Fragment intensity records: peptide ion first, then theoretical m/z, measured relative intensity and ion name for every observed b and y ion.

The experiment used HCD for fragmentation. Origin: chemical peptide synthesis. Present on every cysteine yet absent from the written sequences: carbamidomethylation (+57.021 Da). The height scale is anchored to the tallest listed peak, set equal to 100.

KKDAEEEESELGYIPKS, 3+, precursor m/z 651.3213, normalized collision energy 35
106.050 1 y(1)
129.102 40 b(2)²⁺
234.145 13 y(2)
257.197 3 b(2)
331.198 100 y(3)
351.177 1 b(6)²⁺
372.224 2 b(3)
415.698 2 b(7)²⁺
443.261 3 b(4)
444.282 11 y(4)
480.219 4 b(8)²⁺
523.735 4 b(9)²⁺
572.304 7 b(5)
588.257 4 b(10)²⁺
607.345 3 y(5)
644.799 2 b(11)²⁺
664.366 21 y(6)
673.310 3 b(12)²⁺
701.346 7 b(6)
754.841 1 b(13)²⁺
755.351 1 y(13)²⁺
777.451 9 y(7)
830.389 8 b(7)
906.493 3 y(8)
959.432 6 b(8)
993.525 4 y(9)
1046.464 4 b(9)
1122.568 1 y(10)
1175.506 7 b(10)
1345.612 2 b(12)
1508.675 1 b(13)

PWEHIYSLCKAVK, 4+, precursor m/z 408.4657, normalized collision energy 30
147.113 89 y(1)
159.113 2 y(3)²⁺
223.160 16 y(4)²⁺
246.181 31 y(2)
275.624 33 b(4)²⁺
284.139 26 b(2)
303.176 11 y(5)²⁺
317.218 56 y(3)
332.166 19 b(5)²⁺
359.718 9 y(6)²⁺
403.234 42 y(7)²⁺
406.894 8 y(10)³⁺
413.182 32 b(3)
413.698 15 b(6)²⁺
445.313 33 y(4)
457.214 32 b(7)²⁺
462.561 11 b(11)³⁺
484.765 46 y(8)²⁺
511.934 10 y(12)³⁺
541.307 8 y(9)²⁺
550.241 100 b(4)
605.344 57 y(5)
609.837 15 y(10)²⁺
663.325 30 b(5)
674.358 8 y(11)²⁺
693.337 4 b(11)²⁺
718.428 24 y(6)
805.460 46 y(7)
826.388 8 b(6)
913.420 17 b(7)
968.523 17 y(8)
1026.504 4 b(8)

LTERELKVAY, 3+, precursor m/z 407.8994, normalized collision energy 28
182.081 19 y(1)
215.139 4 b(2)
253.118 15 y(2)
352.187 1 y(3)
439.758 3 y(7)²⁺
480.282 2 y(4)
485.290 2 b(8)²⁺
504.280 25 y(8)²⁺
520.809 3 b(9)²⁺
554.803 100 y(9)²⁺
629.325 6 b(5)
722.408 1 y(6)
742.409 2 b(6)
870.504 1 b(7)
878.509 1 y(7)

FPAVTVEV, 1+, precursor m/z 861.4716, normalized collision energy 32
245.128 46 b(2)
247.129 7 y(2)
316.166 100 b(3)
346.197 2 y(3)
415.234 41 b(4)
447.245 2 y(4)
516.282 28 b(5)
615.350 12 b(6)
714.403 3 y(7)
744.393 9 b(7)